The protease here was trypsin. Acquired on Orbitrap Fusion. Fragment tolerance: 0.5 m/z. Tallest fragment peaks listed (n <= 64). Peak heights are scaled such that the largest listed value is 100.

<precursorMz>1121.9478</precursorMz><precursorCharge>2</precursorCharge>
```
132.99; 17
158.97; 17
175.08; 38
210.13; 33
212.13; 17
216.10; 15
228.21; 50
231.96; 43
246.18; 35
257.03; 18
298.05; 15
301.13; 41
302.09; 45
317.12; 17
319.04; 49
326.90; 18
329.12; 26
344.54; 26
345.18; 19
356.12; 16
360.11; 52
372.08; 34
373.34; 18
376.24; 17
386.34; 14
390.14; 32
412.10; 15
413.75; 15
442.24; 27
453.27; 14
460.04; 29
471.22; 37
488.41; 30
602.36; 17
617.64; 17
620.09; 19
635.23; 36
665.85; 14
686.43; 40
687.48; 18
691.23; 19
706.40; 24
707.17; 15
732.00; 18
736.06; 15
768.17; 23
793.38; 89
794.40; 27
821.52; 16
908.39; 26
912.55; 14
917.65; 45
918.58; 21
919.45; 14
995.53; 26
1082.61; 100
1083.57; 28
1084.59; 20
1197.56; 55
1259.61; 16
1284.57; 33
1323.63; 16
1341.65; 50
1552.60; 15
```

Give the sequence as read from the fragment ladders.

Precursor m/z 1121.9478 at 2+ works out to 2241.881 Da neutral mass.

y ladder, read from the C-terminal end, beginning with water plus a proton (19.018):
y1 175.08: +156.06 = R
y2 246.18: +71.10 = A
y3 360.11: +113.93 = N
y4 488.41: +128.30 = K/Q
y5 635.23: +146.82 = F
y6 706.40: +71.17 = A
y7 793.38: +86.98 = S
y8 908.39: +115.01 = D
y9 995.53: +87.14 = S
y10 1082.61: +87.08 = S
y11 1197.56: +114.95 = D
y12 1284.57: +87.01 = S
y13 1341.65: +57.08 = G
y15 1552.60: +210.95 = a gap (could be N + P, in either order)
Delta (MH+ - last y): 690.29 = an unread stretch

b-ion series, N-terminus onward, starting at 1.007 (a proton):
b2 231.96: +230.95 = a gap (could be A + C(+57.02), in either order)
b3 319.04: +87.08 = S
b4 390.14: +71.10 = A
b? 691.23: +301.09 = a gap (could be D + W, in either order)

That gives (230.95 Da)SA(301.09 Da)(210.95 Da)GSDSSDSAF(K/Q)NAR; these steps do not settle the rest.

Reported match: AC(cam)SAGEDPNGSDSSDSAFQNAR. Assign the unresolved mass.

230.95 = AC(cam) (calculated 231.068)
301.09 = GED (calculated 301.091)
210.95 = PN (calculated 211.096)
The whole peptide comes to 2241.883 Da, against 2241.881 measured.

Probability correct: 99%
Peak identities: 175.08 is y_1, 228.21 is y_2-H2O, 231.96 is b_2, 246.18 is y_2, 301.13 is b_3-H2O, 319.04 is b_3, 360.11 is y_3, 372.08 is b_4-H2O, 390.14 is b_4, 488.41 is y_4, 635.23 is y_5, 691.23 is b_7, 706.40 is y_6, 793.38 is y_7, 794.40 is y_7 M+1, 908.39 is y_8, 995.53 is y_9, 1082.61 is y_10, 1083.57 is y_10 M+1, 1197.56 is y_11, 1284.57 is y_12, 1323.63 is y_13-H2O, 1341.65 is y_13, 1552.60 is y_15